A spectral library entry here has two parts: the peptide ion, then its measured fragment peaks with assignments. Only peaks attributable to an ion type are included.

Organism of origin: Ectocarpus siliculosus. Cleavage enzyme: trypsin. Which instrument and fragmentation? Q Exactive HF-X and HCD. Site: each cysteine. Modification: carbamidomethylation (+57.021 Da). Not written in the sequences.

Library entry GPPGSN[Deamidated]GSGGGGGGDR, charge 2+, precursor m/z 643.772
115.05; 76 int(GG)
127.09; 999 a2
155.08; 752 b2
175.12; 230 y1
252.13; 54 b3
309.15; 61 b4
396.19; 47 b5
511.21; 45 b6
566.74; 195 y14²⁺
615.26; 253 y15²⁺
632.27; 53 y8
634.77; 68 p-H2O²⁺
719.30; 59 y9
776.33; 307 y10
891.36; 190 y11
978.39; 95 y12
1035.41; 177 y13
1114.46; 90 y14-H2O
1132.46; 850 y14
Probability correct: 99%